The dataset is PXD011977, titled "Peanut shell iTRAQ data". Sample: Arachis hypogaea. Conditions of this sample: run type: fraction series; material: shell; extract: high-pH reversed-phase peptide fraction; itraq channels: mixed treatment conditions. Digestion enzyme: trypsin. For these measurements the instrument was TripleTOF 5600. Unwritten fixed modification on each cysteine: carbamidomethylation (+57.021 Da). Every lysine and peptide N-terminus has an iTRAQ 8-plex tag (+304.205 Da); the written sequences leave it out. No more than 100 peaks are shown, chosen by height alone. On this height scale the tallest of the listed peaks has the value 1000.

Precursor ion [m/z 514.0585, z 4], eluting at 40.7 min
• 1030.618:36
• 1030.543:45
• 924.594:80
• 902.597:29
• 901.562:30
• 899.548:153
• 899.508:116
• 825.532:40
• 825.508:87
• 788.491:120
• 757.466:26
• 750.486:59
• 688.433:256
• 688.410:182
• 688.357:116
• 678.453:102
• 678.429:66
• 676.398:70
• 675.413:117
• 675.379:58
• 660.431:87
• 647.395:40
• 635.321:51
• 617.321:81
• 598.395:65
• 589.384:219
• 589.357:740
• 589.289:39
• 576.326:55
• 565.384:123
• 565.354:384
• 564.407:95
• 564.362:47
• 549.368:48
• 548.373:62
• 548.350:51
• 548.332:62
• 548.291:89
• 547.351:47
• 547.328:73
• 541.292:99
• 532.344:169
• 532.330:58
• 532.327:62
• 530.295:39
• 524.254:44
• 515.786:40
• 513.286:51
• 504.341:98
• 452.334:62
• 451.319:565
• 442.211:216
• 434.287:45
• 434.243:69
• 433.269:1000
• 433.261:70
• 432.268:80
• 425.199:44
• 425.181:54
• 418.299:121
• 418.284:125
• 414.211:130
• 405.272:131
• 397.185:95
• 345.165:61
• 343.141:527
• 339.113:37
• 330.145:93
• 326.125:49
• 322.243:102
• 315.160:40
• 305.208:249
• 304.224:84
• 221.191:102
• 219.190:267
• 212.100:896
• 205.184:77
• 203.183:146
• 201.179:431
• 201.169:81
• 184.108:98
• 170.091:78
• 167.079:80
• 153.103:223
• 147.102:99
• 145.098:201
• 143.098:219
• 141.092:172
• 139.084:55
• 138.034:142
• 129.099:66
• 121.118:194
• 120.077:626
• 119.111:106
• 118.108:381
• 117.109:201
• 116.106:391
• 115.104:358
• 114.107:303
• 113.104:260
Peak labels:
mz,ion
451.32,y1
565.35,y2
678.45,y3
825.51,y4
924.59,y5
433.27,b1
532.34,b2
589.36,b3
688.43,b4
899.51,b6
434.29,y1-NH3
547.35,y2-H2O
405.27,a1
504.34,a2
442.21,internal VPNM
113.10,reporter ion
114.11,reporter ion
115.10,reporter ion
116.11,reporter ion
117.11,reporter ion
118.11,reporter ion
119.11,reporter ion
121.12,reporter ion
Putative IDs:
1. QVGVPNMVVFLNK (secure, 99%)
Modifications: only the fixed ones
Molecular formula: C80[13C]14H157N23[15N]2O23S
Theoretical neutral mass: 2052.2015 Da
Mass error: +1.6 ppm
Explained intensity: 41%
Cleavages seen: 10 of 12
Precursor neutral mass: 2052.205 Da